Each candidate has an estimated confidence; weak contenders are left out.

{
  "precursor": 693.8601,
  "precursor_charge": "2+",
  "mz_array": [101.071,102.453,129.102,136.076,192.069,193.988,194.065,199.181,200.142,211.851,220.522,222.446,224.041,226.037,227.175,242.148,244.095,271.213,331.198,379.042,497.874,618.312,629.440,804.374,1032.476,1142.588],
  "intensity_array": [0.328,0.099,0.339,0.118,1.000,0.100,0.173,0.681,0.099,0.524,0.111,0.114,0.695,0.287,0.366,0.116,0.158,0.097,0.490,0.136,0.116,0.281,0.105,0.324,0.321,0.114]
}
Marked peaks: 331.198 = y3 | 618.312 = y6 | 804.374 = y8 | 1032.476 = y10 | 227.175 = b2 | 129.102 = y1-18 | 199.181 = a2 | 244.095 = int. ADG | 101.071 = Imm-Q
Putative IDs:
1) LLQDIADGTEPSK | highly likely
Formula: C59H99N15O23; Precursor mass error: +1.3 ppm; Intensity explained: 45%; Bonds covered: 5 of 12; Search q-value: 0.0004; Protein: Replicative helicase loading/DNA remodeling protein DnaB (dnaB, P07908); Organism: Bacillus subtilis; Observed mass: 1385.706 Da; Order taken from the database: D4-I5, A6-D7, G8-E10, P11-K13

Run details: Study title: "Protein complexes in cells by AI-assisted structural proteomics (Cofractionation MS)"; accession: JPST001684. In terms of species, the sample is from Bacillus subtilis subsp. subtilis str. 168. Sample details: strain: 168. Enzyme: trypsin. Source instrument: Q Exactive.